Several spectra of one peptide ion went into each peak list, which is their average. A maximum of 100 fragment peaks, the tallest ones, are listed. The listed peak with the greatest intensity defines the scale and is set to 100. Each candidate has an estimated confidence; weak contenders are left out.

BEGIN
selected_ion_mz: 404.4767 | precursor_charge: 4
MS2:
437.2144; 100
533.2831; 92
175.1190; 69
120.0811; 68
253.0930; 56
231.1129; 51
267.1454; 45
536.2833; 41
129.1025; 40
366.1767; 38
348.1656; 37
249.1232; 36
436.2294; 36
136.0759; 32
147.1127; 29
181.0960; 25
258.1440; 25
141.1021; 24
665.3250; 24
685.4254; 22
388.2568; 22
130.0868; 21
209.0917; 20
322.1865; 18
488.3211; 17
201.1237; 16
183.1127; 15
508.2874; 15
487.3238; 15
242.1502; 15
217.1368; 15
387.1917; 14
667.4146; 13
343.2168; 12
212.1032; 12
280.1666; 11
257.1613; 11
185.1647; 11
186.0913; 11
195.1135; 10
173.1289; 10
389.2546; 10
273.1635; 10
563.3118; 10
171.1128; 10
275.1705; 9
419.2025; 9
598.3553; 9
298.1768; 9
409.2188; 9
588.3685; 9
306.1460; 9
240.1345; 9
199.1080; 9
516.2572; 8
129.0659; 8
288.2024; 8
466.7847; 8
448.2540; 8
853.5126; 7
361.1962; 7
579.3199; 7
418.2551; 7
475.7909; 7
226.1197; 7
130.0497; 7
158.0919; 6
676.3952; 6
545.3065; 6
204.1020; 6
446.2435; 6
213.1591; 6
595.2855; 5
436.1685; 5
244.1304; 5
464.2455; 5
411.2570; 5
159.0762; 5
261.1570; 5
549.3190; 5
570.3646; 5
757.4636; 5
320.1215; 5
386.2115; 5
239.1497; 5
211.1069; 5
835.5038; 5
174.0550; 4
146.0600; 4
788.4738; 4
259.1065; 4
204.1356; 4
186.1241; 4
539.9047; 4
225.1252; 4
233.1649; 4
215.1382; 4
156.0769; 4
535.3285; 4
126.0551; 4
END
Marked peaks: 147.11 y1 | 275.17 y2 | 388.26 y3 | 487.32 y4 | 588.37 y5 | 685.43 y6 | 343.22 y6^2 | 853.51 y8 | 475.79 y9^2 | 253.09 b2 | 366.18 b3 | 437.21 b4 | 536.28 b5 | 665.33 b6 | 129.10 y1-H2O | 130.09 y1-NH3 | 257.16 y2-H2O | 258.14 y2-NH3 | 570.36 y5-H2O | 667.41 y6-H2O | 835.50 y8-H2O | 418.26 y8-H2O^2 | 466.78 y9-H2O^2 | 348.17 b3-H2O | 419.20 b4-H2O | 409.22 a4 | 508.29 a5 | 280.17 internal-PTV-H2O | 298.18 internal-PTV | 411.26 internal-PTVL | 464.25 internal-PPAPT | 563.31 internal-PPAPTV | 389.25 y3 isotope
Peptide call: HDLAVEPPAPTVLQK
P(correct): 99%
Modifications: none; Theoretical neutral mass: 1613.8777 Da; Matched intensity: 41%; Species: Escherichia coli; Residues the ladder does not order: H1-D2, P8-A9

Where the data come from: Sampled organism(s): Escherichia coli. Fragment ions were generated by HCD.